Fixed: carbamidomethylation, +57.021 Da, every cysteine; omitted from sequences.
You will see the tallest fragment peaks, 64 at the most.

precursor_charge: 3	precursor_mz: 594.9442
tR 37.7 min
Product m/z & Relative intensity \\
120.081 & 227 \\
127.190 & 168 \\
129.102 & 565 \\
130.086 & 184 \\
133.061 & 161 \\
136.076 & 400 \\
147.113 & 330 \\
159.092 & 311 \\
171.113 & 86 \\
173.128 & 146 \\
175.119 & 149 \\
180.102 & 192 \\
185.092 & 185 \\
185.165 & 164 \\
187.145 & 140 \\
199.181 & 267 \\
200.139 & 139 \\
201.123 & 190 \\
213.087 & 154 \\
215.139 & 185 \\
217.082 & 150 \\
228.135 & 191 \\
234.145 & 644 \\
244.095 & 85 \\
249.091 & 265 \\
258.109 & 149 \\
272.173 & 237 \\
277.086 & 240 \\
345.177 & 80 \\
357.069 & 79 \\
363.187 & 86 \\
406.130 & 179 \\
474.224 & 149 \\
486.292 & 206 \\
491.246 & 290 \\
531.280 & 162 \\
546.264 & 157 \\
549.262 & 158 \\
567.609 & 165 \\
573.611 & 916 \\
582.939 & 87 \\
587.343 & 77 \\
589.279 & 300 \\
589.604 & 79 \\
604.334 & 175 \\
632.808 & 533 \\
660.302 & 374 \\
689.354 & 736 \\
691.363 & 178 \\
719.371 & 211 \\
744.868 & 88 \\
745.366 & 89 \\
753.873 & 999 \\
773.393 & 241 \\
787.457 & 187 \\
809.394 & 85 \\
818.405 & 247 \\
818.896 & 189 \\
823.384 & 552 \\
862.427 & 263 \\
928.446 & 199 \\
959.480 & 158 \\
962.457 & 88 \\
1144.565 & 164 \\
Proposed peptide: M[Oxidation]EELSRENSSIQESK, 99%
Modified residues: oxidation on M1 | Formula: C70H119N21O31S | Monoisotopic mass: 1781.8102 Da | Error: +0.3 ppm | Intensity explained: 47% | Bonds covered: 10 of 14 | Source protein: Uncharacterized protein (AWC38_SpisGene1473, A0A2B4SXP7) | Organism: Stylophora pistillata
Matched peaks: 147.11: y1+, 234.15: y2+, 363.19: y3+, 491.25: y4+, 604.33: y5+, 691.36: y6+, 632.81: y11++, 689.35: y12++, 753.87: y13++, 818.41: y14++, 277.09: b2+, 406.13: b3+, 129.10: y1-H2O+, 130.09: y1-NH3+, 345.18: y3-H2O+, 474.22: y4-NH3+, 744.87: y13-H2O++, 745.37: y13-NH3++, 809.39: y14-H2O++, 213.09: b2-CH4SO+, 249.09: a2+, 573.61: parent-CH4SO+++

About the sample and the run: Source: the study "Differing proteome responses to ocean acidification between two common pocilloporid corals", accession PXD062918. The sample is from Stylophora pistillata. Conditions of this sample: material: whole body tissue; treatment: seawater pCO2 ~480 ppm (control); time: 62 days; medium: seawater at 28 C; method: Q Exactive HF, label-free. Digestion enzyme: trypsin. Method used for fragmentation: HCD.